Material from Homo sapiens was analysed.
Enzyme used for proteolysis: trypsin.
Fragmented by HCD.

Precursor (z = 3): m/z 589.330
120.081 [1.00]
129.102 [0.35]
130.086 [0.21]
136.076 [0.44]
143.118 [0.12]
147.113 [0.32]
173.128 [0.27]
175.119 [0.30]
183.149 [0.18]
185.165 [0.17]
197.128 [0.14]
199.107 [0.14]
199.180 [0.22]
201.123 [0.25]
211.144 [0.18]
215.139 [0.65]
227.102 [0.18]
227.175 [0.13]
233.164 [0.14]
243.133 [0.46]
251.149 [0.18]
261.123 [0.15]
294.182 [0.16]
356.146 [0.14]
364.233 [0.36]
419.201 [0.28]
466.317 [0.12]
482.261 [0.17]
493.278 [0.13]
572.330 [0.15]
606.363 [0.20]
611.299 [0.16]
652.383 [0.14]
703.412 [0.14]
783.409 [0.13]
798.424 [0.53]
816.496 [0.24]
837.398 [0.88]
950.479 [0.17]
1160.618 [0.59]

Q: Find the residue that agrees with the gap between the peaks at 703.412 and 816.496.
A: Between the peaks lies a gap of 113.084, matching leucine or isoleucine (L/I), for which the residue mass is 113.084.

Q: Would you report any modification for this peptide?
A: Yes, report deamidation on Q11.

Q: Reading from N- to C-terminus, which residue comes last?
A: K = lysine.

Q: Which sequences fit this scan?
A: LELLHPIIPEQ[+0.9840]STFK [0.90]

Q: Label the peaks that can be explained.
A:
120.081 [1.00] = imm. F
129.102 [0.35] = y1-H2O
130.086 [0.21] = y1-NH3
136.076 [0.44] = none
143.118 [0.12] = none
147.113 [0.32] = y1
173.128 [0.27] = none
175.119 [0.30] = none
183.149 [0.18] = PI-CO internal
185.165 [0.17] = none
197.128 [0.14] = none
199.107 [0.14] = PE-CO internal
199.180 [0.22] = LL-CO internal
201.123 [0.25] = none
211.144 [0.18] = PI internal
215.139 [0.65] = a2
227.102 [0.18] = PE internal
227.175 [0.13] = LL internal
233.164 [0.14] = none
243.133 [0.46] = b2
251.149 [0.18] = LH internal
261.123 [0.15] = none
294.182 [0.16] = y2
356.146 [0.14] = PEQ[+0.9840] internal
364.233 [0.36] = LLH internal
419.201 [0.28] = y7++
466.317 [0.12] = none
482.261 [0.17] = y4
493.278 [0.13] = ELLH internal
572.330 [0.15] = none
606.363 [0.20] = b5
611.299 [0.16] = y5
652.383 [0.14] = none
703.412 [0.14] = b6
783.409 [0.13] = none
798.424 [0.53] = none
816.496 [0.24] = b7
837.398 [0.88] = y7
950.479 [0.17] = y8
1160.618 [0.59] = y10

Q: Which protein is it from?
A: Protein SGT1 homolog (SUGT1, Q9Y2Z0), residues 222 to 236.

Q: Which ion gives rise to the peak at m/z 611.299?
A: Peak at m/z 611.299, assigned y5: the last 5 residues (QSTFK), charge 1+.